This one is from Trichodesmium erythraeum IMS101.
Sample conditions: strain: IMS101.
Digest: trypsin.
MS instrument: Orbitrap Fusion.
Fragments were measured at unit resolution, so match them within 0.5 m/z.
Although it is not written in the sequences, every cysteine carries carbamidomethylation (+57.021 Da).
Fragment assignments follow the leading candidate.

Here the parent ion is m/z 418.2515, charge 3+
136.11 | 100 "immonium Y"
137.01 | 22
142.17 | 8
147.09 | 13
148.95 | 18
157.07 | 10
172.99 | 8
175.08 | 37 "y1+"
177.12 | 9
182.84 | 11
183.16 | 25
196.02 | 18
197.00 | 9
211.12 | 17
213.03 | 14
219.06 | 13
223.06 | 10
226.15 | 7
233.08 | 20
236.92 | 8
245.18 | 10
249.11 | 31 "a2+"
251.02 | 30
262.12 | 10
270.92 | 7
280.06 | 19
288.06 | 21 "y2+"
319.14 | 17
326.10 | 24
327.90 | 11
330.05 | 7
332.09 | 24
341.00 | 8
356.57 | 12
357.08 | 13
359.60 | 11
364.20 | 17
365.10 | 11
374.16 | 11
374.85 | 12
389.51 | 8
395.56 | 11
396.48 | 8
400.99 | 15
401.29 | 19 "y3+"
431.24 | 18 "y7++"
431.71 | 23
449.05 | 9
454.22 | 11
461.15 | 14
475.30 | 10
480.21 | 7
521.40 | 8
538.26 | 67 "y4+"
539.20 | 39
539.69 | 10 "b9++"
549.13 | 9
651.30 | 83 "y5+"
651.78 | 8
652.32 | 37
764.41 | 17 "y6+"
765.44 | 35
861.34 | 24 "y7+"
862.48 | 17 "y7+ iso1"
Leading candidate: LYDPILHILR (99%)
Modifications: none; Molecular formula: C60H97N15O14; Monoisotopic mass: 1251.7339 Da; Error: -1.0 ppm; Backbone bonds with an ion: 7 of 9; Source protein: histidine kinase (Tery_0714, Q118C7); Protein positions: 575-584; Order not fixed by the main ion series: L1-D3